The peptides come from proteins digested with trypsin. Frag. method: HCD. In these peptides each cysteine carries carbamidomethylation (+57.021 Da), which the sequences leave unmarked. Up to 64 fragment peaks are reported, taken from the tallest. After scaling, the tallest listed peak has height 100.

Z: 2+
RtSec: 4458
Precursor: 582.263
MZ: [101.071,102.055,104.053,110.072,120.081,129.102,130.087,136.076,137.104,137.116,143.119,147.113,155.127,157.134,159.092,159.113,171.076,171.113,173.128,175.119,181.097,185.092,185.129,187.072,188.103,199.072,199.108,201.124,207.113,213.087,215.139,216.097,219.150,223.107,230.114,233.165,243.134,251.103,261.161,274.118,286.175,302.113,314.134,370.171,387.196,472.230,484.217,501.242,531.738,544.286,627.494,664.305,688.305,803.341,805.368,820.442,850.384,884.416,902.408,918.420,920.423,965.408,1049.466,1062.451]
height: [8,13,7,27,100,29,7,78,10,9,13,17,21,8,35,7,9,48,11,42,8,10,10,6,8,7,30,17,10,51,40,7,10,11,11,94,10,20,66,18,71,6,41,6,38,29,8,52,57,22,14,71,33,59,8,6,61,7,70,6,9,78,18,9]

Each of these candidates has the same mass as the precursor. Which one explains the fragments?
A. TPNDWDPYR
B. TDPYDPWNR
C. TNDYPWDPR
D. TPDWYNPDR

Answer: D

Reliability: 99%
Peaks accounted for:
y1	175.119
y3	387.196
y4	501.242
y5	664.305
y6	850.384
y7	965.408
y8	1062.451
y8(2+)	531.738
b2	199.108
b3	314.134
y3-17	370.171
y4-17	484.217
b2-18	181.097
a2	171.113
immonium Y	136.076
immonium W	159.092